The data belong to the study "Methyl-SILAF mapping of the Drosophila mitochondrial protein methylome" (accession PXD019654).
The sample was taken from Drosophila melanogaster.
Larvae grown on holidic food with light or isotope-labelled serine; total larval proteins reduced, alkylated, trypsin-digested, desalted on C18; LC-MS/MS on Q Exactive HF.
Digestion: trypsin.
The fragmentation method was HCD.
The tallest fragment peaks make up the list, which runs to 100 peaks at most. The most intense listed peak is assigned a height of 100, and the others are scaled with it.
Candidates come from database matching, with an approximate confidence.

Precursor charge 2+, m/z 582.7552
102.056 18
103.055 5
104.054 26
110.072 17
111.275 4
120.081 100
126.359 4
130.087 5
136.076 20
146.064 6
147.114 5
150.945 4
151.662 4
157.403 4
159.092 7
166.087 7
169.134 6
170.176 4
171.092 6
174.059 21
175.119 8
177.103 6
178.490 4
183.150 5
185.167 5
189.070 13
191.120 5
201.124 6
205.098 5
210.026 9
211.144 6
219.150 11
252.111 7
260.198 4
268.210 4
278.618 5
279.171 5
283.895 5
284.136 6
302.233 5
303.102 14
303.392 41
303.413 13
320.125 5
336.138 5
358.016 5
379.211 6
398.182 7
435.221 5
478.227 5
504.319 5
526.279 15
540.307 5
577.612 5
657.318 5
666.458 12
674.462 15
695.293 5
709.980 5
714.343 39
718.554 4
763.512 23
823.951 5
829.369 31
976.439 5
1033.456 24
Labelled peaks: 175.12 -> y1, 379.21 -> y3, 526.28 -> y4, 657.32 -> y5, 714.34 -> y6, 829.37 -> y7, 976.44 -> y8, 1033.46 -> y9, 189.07 -> b2, 336.14 -> b3, 320.13 -> internal GFD, 104.05 -> immonium M, 120.08 -> immonium F
Putative peptide: MGFDGMFFGR
Match probability: 99%
Modifications: none; Chemical formula: C53H73N13O13S2; Calculated mass: 1163.4892 Da; Bond coverage: 8 of 9; Species: Drosophila melanogaster; Neutral mass: 1163.496 Da; Termini: one end was not made by the enzyme; Order not shown by the fragments: F8-G9